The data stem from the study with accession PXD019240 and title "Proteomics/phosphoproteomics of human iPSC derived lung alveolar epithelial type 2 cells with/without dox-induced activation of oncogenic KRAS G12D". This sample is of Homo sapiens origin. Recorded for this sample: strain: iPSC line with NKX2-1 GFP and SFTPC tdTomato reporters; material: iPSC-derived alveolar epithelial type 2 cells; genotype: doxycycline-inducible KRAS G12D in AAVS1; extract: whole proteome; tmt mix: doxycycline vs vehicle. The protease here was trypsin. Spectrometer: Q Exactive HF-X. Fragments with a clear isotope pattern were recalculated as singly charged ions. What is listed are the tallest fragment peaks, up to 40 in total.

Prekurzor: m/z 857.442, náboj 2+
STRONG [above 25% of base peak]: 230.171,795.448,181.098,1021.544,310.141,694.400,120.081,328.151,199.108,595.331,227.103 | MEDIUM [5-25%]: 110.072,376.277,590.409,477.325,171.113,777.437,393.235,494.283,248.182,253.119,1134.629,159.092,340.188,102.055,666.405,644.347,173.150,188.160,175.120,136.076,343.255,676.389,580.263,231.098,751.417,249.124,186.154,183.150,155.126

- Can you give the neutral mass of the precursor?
  1712.869 Da, from (m/z − 1.00728) × 2.

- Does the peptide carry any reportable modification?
  Yes. Reportable: a TMT 6/10/11-plex tag on the N-terminus.

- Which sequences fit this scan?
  {"[TMT6plex]-YTTVTPELPTEFS": "99%"}

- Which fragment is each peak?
  253.119 [y2] | 580.263 [y5] | 393.235 [b1] | 494.283 [b2] | 595.331 [b3] | 694.400 [b4] | 795.448 [b5] | 1021.544 [b7] | 1134.629 [b8] | 676.389 [b4-H2O] | 777.437 [b5-H2O] | 666.405 [a4] | 310.141 [int. TPE-H2O] | 328.151 [int. TPE] | 340.188 [int. PEL] | 102.055 [Imm-E] | 120.081 [Imm-F] | 136.076 [Imm-Y] | 230.171 [whole tag]

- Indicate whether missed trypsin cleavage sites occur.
  None.

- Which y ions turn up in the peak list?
  y2 and y5.

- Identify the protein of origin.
  Transmembrane protein 135 (TMEM135, Q86UB9), residues 446 to 458.

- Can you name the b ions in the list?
  b1, b2, b3, b4, b5, b7 and b8.